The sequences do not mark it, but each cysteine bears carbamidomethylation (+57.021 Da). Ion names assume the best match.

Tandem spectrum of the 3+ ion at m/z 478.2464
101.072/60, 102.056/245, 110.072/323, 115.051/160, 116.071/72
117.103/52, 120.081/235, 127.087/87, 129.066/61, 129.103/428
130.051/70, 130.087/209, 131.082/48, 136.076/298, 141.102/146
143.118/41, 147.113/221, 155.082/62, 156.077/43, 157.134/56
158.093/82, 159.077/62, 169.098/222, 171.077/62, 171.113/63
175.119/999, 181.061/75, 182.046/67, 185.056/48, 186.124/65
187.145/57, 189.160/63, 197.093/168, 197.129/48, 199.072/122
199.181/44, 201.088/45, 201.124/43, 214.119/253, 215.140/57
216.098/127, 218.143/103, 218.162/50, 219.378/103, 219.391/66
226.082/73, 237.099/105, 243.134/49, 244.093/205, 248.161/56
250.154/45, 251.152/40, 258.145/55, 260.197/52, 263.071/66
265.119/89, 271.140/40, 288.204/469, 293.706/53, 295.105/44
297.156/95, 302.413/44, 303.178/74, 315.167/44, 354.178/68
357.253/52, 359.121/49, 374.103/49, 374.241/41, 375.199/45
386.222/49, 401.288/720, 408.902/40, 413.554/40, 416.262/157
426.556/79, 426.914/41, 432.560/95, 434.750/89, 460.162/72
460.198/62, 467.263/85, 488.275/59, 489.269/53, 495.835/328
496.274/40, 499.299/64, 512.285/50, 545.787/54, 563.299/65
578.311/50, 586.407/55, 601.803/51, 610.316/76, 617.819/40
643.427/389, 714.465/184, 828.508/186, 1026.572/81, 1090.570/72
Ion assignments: 175.119: y1+ | 401.288: y3+ | 288.204: y2+ | 643.427: y4+ | 214.119: b2+ | 102.056: imm(E) | 828.508: y6+ | 714.465: y5+ | 197.093: b2-NH3+ | 158.093: y1-NH3+ | 1026.572: y8-CH4SO+ | 610.316: y9++ | 1090.570: y8+ | 186.124: a2+ | 488.275: y7++ | 545.787: y8++ | 601.803: y9-NH3++ | 578.311: y9-CH4SO++ | 359.121: internal NED | 315.167: a3+
Best candidate: VNEDM(+15.99)NAK(+114.04)LIR, 0.99
PTMs: oxidation on M5 and a diglycine remnant of ubiquitin on K8 | Chemical formula: C58H101N19O21S | Calculated monoisotopic mass: 1431.7140 Da | Intensity explained: 38% | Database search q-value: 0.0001 | Taxon: Homo sapiens | Order not shown by the fragments: V1-N2

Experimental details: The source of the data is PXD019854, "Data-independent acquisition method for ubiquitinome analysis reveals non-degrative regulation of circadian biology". The sample was sourced from Homo sapiens. Sample details: strain: U2OS; material: cells; treatment: MG132 (proteasome inhibitor); dose: 10 µM; time: 4 h; medium: DMEM with 10% fetal bovine serum; extract: diGly (K-ε-GG) antibody enrichment; fraction: pool P2. Cleaved with trypsin. MS/MS on Q Exactive, fragmentation by HCD.